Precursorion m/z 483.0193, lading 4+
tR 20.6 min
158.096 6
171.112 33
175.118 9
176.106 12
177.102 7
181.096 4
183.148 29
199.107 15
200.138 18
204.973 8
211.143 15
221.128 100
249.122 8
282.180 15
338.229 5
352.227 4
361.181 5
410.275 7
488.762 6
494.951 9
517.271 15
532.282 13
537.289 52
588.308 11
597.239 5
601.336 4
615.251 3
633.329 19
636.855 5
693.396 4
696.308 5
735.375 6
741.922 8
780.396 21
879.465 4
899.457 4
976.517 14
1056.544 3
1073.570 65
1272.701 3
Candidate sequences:
1) TFPTPIAKPPVFTGK(cam)DR (70%)
2) other (30%)
Precursor neutral mass: 1928.048 Da
Fragment ions:
171.112	int. PT-CO
175.118	y1
181.096	int. PT-H2O
183.148	int. PI-CO
199.107	int. PT
200.138	int. AK
211.143	int. PI
221.128	a2
249.122	b2
282.180	int. PIA
410.275	int. PIAK
488.762	y8++
494.951	y13+++
532.282	y4
537.289	y9++
601.336	y10++
633.329	y5
636.855	y11++
693.396	y12++
741.922	y13++
780.396	y6
879.465	y7
976.517	y8
1056.544	y9-NH3
1073.570	y9
1272.701	y11

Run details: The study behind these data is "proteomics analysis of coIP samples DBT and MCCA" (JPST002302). In terms of species, the sample is from Mus musculus. Recorded for this sample: treatment: anti-DBT antibody pull-down. Protease used: trypsin. Spectra were acquired by HCD fragmentation; the instrument was Q Exactive.